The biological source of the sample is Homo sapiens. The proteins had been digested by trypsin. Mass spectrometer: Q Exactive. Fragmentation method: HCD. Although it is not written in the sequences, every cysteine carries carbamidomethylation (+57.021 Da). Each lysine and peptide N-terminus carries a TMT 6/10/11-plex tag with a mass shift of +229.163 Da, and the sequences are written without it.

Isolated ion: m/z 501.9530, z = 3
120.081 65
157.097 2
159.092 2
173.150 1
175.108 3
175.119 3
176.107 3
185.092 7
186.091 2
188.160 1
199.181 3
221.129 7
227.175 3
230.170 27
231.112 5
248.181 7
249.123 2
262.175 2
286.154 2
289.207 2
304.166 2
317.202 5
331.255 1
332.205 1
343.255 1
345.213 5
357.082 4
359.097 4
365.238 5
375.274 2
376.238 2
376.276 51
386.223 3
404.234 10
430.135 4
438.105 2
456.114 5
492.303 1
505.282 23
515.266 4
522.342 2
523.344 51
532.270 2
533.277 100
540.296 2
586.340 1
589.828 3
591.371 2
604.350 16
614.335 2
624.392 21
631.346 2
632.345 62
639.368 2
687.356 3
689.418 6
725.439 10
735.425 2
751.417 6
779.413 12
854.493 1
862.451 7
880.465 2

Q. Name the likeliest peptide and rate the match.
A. SSEVFTTFK
Estimated confidence: 99%

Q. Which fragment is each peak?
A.
* 533.28 = b3
* 120.08 = immonium F
* 632.35 = b4
* 523.34 = y2
* 376.28 = y1
* 230.17 = intact tag
* 505.28 = a3
* 624.39 = y3
* 604.35 = a4
* 779.41 = b5
* 404.23 = b2
* 725.44 = y4
* 221.13 = internal FT-28
* 862.45 = b6-18
* 751.42 = a5
* 317.20 = b1
* 231.11 = internal FT-18
* 515.27 = b3-18
* 386.22 = b2-18
* 249.12 = internal FT
* 376.24 = a2
* 262.18 = y2^2+
* 880.47 = b6
* 614.34 = b4-18
* 289.21 = a1
* 854.49 = y5-18

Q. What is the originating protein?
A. Alpha-taxilin (TXLNA, P40222), residues 404 to 412.

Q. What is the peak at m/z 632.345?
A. You are looking at b4 at m/z 632.345, which corresponds to the first 4 residues (SSEV), charge 1+.